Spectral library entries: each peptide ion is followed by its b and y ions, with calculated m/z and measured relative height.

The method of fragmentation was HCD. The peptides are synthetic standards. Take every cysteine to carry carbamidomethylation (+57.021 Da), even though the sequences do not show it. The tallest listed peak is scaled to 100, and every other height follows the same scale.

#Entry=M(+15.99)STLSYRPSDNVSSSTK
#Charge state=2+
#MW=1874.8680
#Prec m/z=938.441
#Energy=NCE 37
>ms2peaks
147.113		97 y(1)
235.075		72 b(2)
248.160		100 y(2)
335.193		79 y(3)
336.122		16 b(3)
422.225		65 y(4)
449.206		7 b(4)
509.257		85 y(5)
608.325		14 y(6)
634.782		15 b(11)++
670.826		16 y(12)++
714.342		9 y(13)++
722.368		37 y(7)
770.884		14 y(14)++
821.408		17 y(15)++
837.395		12 y(8)
855.403		17 b(7)
864.924		17 y(16)++
1021.480		46 y(10)
1154.515		20 b(10)
1177.581		16 y(11)
1268.558		21 b(11)
1340.644		19 y(12)
1367.626		10 b(12)
1427.676		32 y(13)
1540.760		9 y(14)

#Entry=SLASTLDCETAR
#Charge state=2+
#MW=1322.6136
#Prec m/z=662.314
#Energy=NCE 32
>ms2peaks
175.119		19 y(1)
201.123		100 b(2)
272.160		30 b(3)
347.204		13 y(3)
432.698		3 y(7)++
476.246		4 y(4)
636.277		43 y(5)
751.304		77 y(6)
864.388		58 y(7)
965.436		41 y(8)
1052.468		69 y(9)
1123.505		69 y(10)

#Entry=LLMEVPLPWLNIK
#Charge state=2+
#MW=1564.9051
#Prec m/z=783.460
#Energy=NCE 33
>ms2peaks
147.113		50 y(1)
227.175		37 b(2)
260.197		15 y(2)
358.216		9 b(3)
374.240		17 y(3)
487.258		24 b(4)
487.324		7 y(4)
770.456		65 y(6)
883.540		5 y(7)
980.593		100 y(8)
1079.661		13 y(9)
1208.704		5 y(10)
1339.744		5 y(11)

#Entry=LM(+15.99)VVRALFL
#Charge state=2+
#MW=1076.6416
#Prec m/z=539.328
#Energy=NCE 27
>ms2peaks
132.102		24 y(1)
261.127		30 b(2)
279.170		35 y(2)
343.705		17 b(6)++
360.195		8 b(3)
400.247		19 b(7)++
473.781		9 b(8)++
482.786		4 y(8)++
619.393		10 y(5)
686.402		20 b(6)
718.461		28 y(6)
799.486		65 b(7)
817.529		100 y(7)
946.554		23 b(8)
964.565		14 y(8)

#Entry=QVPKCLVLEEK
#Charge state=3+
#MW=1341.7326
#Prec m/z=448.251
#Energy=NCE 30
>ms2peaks
147.113		21 y(1)
228.134		12 b(2)
259.645		5 y(4)++
276.155		55 y(2)
405.198		22 y(3)
445.736		3 y(7)++
509.784		17 y(8)++
518.282		100 y(4)
558.310		84 y(9)++
598.821		2 b(10)++
607.844		3 y(10)++
617.350		49 y(5)
726.397		2 b(6)
730.435		23 y(6)
890.465		45 y(7)
1018.560		8 y(8)

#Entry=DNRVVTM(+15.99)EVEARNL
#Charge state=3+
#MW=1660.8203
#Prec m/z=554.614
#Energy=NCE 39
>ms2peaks
132.102		15 y(1)
230.077		2 b(2)
246.145		4 y(2)
343.185		4 b(6)++
386.178		28 b(3)
402.246		5 y(3)
416.703		2 b(7)++
473.283		51 y(4)
481.224		2 b(8)++
485.247		31 b(4)
489.240		20 y(8)++
584.315		44 b(5)
602.326		100 y(5)
685.363		19 b(6)
701.394		34 y(6)
830.437		24 y(7)
832.398		11 b(7)
961.441		13 b(8)
977.472		2 y(8)
1078.520		2 y(9)

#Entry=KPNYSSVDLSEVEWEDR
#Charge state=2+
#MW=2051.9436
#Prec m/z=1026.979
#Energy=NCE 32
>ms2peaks
175.119		87 y(1)
226.155		52 b(2)
290.146		32 y(2)
340.198		10 b(3)
419.188		13 y(3)
503.261		22 b(4)
590.293		11 b(5)
605.268		62 y(4)
677.325		9 b(6)
734.310		25 y(5)
776.394		9 b(7)
833.379		35 y(6)
891.421		39 b(8)
962.421		19 y(7)
962.932		45 y(16)++
1004.505		9 b(9)
1049.453		63 y(8)
1162.537		98 y(9)
1220.579		10 b(11)
1277.564		91 y(10)
1376.633		40 y(11)
1463.665		71 y(12)
1550.697		100 y(13)
1713.760		52 y(14)
1827.803		35 y(15)
1878.839		8 b(16)
1924.856		37 y(16)

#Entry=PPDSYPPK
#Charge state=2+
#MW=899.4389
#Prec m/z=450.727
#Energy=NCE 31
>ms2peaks
147.113		8 y(1)
195.113		4 b(2)
244.166		43 y(2)
310.140		10 b(3)
341.218		100 y(3)
397.172		10 b(4)
402.200		47 y(7)++
504.282		4 y(4)
560.235		92 b(5)
591.314		13 y(5)
657.288		6 b(6)
706.341		21 y(6)
803.393		74 y(7)

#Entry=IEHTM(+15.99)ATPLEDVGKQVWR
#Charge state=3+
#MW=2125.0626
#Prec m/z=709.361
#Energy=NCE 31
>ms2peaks
175.119		41 y(1)
243.134		12 b(2)
358.714		19 y(5)++
361.198		10 y(2)
380.193		37 b(3)
387.224		12 y(6)++
400.684		9 b(7)++
436.759		42 y(7)++
449.210		9 b(8)++
460.267		25 y(3)
481.241		7 b(4)
494.272		22 y(8)++
558.793		6 y(9)++
588.325		48 y(4)
628.276		7 b(5)
663.862		66 y(11)++
714.386		23 y(12)++
716.420		19 y(5)
749.904		10 y(13)++
773.442		100 y(6)
800.361		46 b(7)
823.422		8 y(14)++
872.510		22 y(7)
873.946		12 y(15)++
942.475		9 y(16)++
987.537		41 y(8)
1116.580		55 y(9)
1326.716		24 y(11)

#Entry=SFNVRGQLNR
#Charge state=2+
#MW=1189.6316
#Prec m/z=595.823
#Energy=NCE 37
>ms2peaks
175.119		53 y(1)
235.108		33 b(2)
289.162		8 y(2)
331.174		1 b(6)++
349.151		21 b(3)
372.217		3 y(6)++
395.204		1 b(7)++
402.246		8 y(3)
421.751		8 y(7)++
448.219		4 b(4)
451.746		1 b(8)++
478.773		6 y(8)++
530.305		5 y(4)
552.307		5 y(9)++
587.326		100 y(5)
604.320		11 b(5)
661.342		4 b(6)
743.427		1 y(6)
789.400		16 b(7)
842.495		1 y(7)
902.484		9 b(8)
956.538		1 y(8)
1016.527		16 b(9)

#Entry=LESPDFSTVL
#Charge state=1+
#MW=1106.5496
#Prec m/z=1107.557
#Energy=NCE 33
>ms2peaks
231.170		14 y(2)
243.134		100 b(2)
330.166		98 b(3)
427.219		9 b(4)
542.246		61 b(5)
689.314		84 b(6)
776.346		28 b(7)
778.398		35 y(7)
865.430		8 y(8)
877.394		17 b(8)
976.462		6 b(9)